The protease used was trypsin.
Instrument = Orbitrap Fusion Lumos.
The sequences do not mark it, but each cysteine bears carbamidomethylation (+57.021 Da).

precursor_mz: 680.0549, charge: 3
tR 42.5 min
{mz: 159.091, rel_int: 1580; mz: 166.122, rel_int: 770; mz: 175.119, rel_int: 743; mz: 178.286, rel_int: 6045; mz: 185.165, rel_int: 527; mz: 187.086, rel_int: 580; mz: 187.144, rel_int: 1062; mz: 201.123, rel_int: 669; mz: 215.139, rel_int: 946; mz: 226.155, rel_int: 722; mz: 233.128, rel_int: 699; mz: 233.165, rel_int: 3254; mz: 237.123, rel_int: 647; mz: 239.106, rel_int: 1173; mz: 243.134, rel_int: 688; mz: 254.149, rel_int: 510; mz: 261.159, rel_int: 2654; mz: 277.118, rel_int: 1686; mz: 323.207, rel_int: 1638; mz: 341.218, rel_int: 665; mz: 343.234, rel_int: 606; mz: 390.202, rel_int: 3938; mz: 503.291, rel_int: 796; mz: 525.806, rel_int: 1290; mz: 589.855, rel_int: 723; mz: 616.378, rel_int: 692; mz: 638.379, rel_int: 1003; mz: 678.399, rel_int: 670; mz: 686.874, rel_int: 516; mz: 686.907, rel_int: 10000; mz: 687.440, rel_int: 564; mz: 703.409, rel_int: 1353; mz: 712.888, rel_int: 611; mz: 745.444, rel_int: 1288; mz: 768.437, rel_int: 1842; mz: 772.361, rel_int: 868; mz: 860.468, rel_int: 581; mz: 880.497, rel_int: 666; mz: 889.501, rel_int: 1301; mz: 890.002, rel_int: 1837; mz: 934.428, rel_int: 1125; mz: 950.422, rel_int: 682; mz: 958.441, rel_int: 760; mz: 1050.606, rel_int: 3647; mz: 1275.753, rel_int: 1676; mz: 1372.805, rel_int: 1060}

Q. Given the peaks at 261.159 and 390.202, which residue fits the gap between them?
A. The peaks are 129.043 apart, matching glutamate (E) with residue mass 129.043.

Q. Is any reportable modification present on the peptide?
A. No, none to report.

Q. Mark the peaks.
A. y1+ = 175.119 | y6+ = 616.378 | y7+ = 703.409 | y10+ = 1050.606 | y10++ = 525.806 | y11++ = 589.855 | y12+ = 1275.753 | y12++ = 638.379 | y13+ = 1372.805 | y13++ = 686.907 | y16++ = 889.501 | b2+ = 261.159 | b3+ = 390.202 | b4+ = 503.291 | b13++ = 768.437 | y13-NH3++ = 678.399 | b16-NH3++ = 880.497 | a2+ = 233.165 | int(SI) = 201.123 | int(EI-CO) = 215.139 | int(PK) = 226.155 | int(EI) = 243.134 | int(FE) = 277.118 | int(PPK) = 323.207 | y16++ 13C = 890.002

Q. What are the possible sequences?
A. IFEIYPPKPLHSIALGSR (99%)